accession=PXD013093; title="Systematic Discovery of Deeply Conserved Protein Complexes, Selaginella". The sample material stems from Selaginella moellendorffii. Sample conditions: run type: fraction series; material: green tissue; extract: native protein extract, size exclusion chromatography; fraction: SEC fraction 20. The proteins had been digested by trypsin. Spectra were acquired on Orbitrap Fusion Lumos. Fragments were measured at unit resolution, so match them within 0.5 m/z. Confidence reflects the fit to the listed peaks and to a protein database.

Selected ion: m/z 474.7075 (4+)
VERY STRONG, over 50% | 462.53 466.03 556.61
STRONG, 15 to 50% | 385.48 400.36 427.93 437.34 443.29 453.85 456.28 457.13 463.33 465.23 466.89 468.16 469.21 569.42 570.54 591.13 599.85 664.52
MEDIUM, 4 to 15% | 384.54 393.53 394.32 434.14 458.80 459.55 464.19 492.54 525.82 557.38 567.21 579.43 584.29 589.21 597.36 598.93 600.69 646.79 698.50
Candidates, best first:
1. SKDHQEEQESEGFM(ox)AK, 90%
PTMs: oxidation on M14
Molecular formula: C77H118N22O32S
Explained intensity: 29%
Backbone bonds with an ion: 6 of 15
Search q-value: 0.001
Precursor neutral mass: 1894.801 Da
Order not shown by the fragments: S1-H4, Q5-E7, Q8-E9, F13-K16
Peak labels: 569.42: y5, 698.50: y6, 468.16: b4, 427.93: b7++, 556.61: b9++, 599.85: b10++, 664.52: b11++, 462.53: b12+++